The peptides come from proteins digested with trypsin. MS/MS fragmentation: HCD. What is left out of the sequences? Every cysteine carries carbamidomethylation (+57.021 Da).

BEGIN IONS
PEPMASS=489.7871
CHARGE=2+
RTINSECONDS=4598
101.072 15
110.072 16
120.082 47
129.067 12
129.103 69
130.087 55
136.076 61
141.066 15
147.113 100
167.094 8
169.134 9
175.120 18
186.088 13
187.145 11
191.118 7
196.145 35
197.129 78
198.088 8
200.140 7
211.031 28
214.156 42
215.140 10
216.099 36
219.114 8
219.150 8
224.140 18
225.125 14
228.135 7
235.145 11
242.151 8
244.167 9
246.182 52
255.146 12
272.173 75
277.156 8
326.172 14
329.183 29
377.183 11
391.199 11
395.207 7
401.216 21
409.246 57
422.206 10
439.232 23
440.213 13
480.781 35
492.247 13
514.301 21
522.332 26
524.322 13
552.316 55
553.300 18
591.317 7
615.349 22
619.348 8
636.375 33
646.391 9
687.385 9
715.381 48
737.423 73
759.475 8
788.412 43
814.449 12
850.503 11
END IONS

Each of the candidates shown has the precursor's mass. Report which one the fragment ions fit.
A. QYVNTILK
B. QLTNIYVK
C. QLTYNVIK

The answer is B.

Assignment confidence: firm
Assigned peaks: 147.113 [y1], 246.182 [y2], 409.246 [y3], 522.332 [y4], 636.375 [y5], 737.423 [y6], 850.503 [y7], 242.151 [b2], 129.103 [y1-H2O], 130.087 [y1-NH3], 619.348 [y5-NH3], 224.140 [b2-H2O], 225.125 [b2-NH3], 326.172 [b3-NH3], 439.232 [b4-H2O], 440.213 [b4-NH3], 552.316 [b5-H2O], 553.300 [b5-NH3], 715.381 [b6-H2O], 814.449 [b7-H2O], 101.072 [a1], 214.156 [a2], 480.781 [prec-H2O^2], 187.145 [int LT-CO], 197.129 [int LT-H2O], 198.088 [int TN-H2O], 200.140 [int NI-CO], 215.140 [int LT], 216.099 [int TN], 228.135 [int NI], 277.156 [int IY], 329.183 [int LTN], 391.199 [int NIY], 492.247 [int TNIY], 136.076 [Imm-Y]